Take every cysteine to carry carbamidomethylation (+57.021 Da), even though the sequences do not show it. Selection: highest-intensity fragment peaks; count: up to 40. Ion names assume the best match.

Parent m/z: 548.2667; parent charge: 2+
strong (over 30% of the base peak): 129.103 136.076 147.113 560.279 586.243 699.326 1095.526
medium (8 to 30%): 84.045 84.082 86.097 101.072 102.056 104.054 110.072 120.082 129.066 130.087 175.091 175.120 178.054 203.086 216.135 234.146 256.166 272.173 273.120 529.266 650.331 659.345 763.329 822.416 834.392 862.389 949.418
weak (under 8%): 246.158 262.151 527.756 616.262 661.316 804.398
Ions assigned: {"y1": 147.11, "y2": 234.15, "b5": 586.24, "b6": 699.33, "b7": 862.39, "b8": 949.42, "y1-H2O": 129.10, "y1-NH3": 130.09, "y2-H2O": 216.14, "a7": 834.39, "precursor": 1095.53, "Imm-K-NH3": 84.08, "Imm-L/I": 86.10, "Imm-Y": 136.08}
Match: RCPGDLYSK, 99%
Modified residues: only the fixed ones; Chemical formula: C46H74N14O15S; Share of listed intensity explained: 52%; Bonds covered: 4 of 8; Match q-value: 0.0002; Protein match: ATP-grasp domain-containing protein (HWQ14_13495, A0A7H8UFI1); Residues: 269-277; Species: Enterobacter cloacae; Neutral mass: 1094.519 Da; Residues the ladder does not order: R1-D5

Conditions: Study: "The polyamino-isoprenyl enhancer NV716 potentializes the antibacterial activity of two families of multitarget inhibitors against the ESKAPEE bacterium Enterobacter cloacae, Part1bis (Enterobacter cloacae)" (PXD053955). Origin (species): Enterobacter cloacae. Recorded for this sample: strain: ATCC 23355; material: cell lysate; extract: streptavidin enrichment of click-labelled proteins. Enzyme: trypsin. These spectra were measured on Q Exactive Plus. Fragment m/z values are singly charged equivalents where a charge could be assigned, and as recorded otherwise.